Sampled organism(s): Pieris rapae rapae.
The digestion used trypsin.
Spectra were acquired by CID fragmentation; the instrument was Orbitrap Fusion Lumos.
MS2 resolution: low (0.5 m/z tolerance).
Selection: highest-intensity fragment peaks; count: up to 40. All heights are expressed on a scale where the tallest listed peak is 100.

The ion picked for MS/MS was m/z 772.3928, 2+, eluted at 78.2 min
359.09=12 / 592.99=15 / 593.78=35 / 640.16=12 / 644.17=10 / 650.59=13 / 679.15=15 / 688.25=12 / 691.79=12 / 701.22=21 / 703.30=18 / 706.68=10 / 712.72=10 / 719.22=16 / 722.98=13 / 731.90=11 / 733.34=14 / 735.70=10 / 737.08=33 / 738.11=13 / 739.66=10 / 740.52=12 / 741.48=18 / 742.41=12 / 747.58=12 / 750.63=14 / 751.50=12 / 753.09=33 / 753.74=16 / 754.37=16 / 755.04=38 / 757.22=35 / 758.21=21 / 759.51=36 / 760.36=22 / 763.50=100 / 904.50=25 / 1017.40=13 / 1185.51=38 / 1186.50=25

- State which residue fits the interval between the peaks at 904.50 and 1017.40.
  The residue matching the gap of 112.90 is leucine or isoleucine (L/I), residue mass 113.08.

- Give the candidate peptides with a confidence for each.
  AATDPAIFNYYGIK - secure

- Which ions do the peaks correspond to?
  {"757.22": "y6", "904.50": "y7", "1017.40": "y8", "1185.51": "y10", "593.78": "y10++", "701.22": "y12++", "737.08": "y13++", "359.09": "b4", "640.16": "b7", "763.50": "parent-H2O++", "758.21": "y6 isotope", "1186.50": "y10 isotope"}

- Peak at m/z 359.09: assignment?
  It is b4 at m/z 359.09: the first 4 residues (AATD), charge 1+.

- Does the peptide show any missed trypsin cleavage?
  There are none.